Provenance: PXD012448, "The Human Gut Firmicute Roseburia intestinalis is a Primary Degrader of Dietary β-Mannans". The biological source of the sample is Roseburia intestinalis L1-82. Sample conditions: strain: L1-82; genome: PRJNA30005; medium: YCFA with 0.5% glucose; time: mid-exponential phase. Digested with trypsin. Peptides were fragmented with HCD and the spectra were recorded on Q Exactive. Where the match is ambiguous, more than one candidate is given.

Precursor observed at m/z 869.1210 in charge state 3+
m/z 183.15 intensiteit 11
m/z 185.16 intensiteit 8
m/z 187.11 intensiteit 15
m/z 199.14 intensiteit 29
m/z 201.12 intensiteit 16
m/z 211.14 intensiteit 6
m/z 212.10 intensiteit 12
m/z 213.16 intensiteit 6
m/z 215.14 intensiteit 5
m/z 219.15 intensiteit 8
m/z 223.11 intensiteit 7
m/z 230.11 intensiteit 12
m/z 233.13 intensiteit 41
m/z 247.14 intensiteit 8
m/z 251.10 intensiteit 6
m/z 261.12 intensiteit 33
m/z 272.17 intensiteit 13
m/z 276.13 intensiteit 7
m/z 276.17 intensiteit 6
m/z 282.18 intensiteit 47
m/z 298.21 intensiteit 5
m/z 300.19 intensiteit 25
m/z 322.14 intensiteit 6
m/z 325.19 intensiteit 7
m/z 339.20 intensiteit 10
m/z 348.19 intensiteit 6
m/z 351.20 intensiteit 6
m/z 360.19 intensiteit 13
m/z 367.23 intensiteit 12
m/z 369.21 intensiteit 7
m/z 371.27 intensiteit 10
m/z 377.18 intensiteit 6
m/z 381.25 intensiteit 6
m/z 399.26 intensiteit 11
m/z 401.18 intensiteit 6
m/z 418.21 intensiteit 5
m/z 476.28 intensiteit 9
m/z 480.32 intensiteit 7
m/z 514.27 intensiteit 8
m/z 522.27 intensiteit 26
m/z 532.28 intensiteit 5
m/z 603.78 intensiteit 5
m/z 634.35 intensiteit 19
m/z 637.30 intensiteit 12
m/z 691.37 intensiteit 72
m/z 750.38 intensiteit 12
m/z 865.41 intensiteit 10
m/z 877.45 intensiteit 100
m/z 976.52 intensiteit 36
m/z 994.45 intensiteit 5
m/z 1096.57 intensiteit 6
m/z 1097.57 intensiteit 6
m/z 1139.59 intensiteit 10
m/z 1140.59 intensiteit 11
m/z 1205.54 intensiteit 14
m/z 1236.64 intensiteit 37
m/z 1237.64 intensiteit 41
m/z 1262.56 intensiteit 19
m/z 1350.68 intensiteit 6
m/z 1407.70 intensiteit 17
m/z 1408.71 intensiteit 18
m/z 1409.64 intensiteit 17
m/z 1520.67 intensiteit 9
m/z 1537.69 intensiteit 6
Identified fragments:
272.17	y2+
522.27	y4+
637.30	y5+
750.38	y6+
865.41	y7+
994.45	y8+
1205.54	y10+
1262.56	y11+
1409.64	y12+
1537.69	y13+
199.14	b2+
298.21	b3+
418.21	y3-NH3+
1520.67	y13-NH3+
367.23	b4-H2O+
480.32	b5-H2O+
282.18	internal-VSI-H2O
300.19	internal-VSI
325.19	internal-NPI
339.20	internal-PIQ
348.19	internal-SIF
399.26	internal-VVSI
Top candidate: VVVSIFVNPIQFGPNEDLDSYPR
Confidence: confident
Monoisotopic mass: 2604.3224 Da | Mass error: +7.2 ppm | Backbone bonds with an ion: 12 of 22 | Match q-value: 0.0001 | Taxon: Roseburia intestinalis | Neutral mass: 2604.341 Da